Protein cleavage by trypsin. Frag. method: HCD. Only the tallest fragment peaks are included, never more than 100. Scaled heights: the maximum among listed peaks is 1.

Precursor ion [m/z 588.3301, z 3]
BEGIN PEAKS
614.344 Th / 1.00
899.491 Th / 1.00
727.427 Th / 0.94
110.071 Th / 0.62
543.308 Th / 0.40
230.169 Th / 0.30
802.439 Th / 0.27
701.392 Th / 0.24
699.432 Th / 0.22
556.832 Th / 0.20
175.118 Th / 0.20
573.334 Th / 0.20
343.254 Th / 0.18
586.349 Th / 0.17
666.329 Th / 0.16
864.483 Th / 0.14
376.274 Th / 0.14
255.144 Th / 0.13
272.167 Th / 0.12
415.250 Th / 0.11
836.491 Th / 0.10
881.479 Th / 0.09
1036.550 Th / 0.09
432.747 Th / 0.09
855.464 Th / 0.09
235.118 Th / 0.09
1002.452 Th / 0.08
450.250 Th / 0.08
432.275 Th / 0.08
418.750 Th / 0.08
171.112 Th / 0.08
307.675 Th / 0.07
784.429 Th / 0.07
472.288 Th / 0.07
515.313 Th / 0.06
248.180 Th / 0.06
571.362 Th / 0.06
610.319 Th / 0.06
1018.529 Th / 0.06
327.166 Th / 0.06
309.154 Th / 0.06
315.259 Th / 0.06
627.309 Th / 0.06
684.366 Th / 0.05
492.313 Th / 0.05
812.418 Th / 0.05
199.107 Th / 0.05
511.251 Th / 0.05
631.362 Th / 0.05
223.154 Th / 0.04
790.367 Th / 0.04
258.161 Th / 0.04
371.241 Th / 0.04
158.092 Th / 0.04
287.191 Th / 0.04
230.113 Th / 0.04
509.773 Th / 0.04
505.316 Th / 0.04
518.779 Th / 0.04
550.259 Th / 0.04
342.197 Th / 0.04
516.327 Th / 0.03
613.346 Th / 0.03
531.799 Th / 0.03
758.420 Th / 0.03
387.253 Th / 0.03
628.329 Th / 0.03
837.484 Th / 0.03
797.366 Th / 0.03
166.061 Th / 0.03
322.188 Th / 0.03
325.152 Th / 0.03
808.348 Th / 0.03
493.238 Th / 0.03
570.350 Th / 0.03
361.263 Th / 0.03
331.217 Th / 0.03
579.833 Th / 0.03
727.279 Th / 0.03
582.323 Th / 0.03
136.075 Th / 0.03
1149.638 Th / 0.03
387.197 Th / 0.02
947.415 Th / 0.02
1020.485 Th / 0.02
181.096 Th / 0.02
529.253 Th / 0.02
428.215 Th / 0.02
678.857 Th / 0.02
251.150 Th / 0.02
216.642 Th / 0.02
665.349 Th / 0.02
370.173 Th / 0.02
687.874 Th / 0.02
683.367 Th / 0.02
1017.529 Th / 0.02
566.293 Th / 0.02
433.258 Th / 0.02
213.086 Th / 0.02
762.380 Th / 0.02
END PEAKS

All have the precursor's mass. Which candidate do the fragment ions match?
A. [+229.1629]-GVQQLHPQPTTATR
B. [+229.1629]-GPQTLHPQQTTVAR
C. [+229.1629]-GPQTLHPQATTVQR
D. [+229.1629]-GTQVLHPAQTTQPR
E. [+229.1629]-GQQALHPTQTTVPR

[+229.1629]-GQQALHPTQTTVPR, listed as E.

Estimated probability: 99%
Fragment annotation: 110.07 -> immonium H, 158.09 -> y1-NH3, 171.11 -> int. PT-CO, 175.12 -> y1, 181.10 -> int. PT-H2O, 199.11 -> int. PT, 223.15 -> int. LH-CO, 230.11 -> int. TQ, 230.17 -> intact tag, 235.12 -> int. HP, 251.15 -> int. LH, 255.14 -> y2-NH3, 287.19 -> b1, 309.15 -> int. PTQ-H2O, 322.19 -> int. ALH, 327.17 -> int. PTQ, 342.20 -> y6-H2O²⁺, 371.24 -> y3, 387.25 -> a2, 415.25 -> b2, 428.22 -> int. PTQT, 432.75 -> b6²⁺, 450.25 -> y8²⁺, 472.29 -> y4, 509.77 -> y9-H2O²⁺, 515.31 -> a3, 518.78 -> y9²⁺, 531.80 -> b8²⁺, 543.31 -> b3, 573.33 -> y5, 582.32 -> prec-H2O³⁺, 586.35 -> a4, 614.34 -> b4, 628.33 -> int. PTQTTV, 684.37 -> y6-NH3, 687.87 -> b11-H2O²⁺, 699.43 -> a5, 701.39 -> y6, 727.43 -> b5, 784.43 -> y7-H2O, 802.44 -> y7, 836.49 -> a6, 864.48 -> b6, 881.48 -> y8-H2O, 899.49 -> y8, 1036.55 -> y9, 1149.64 -> y10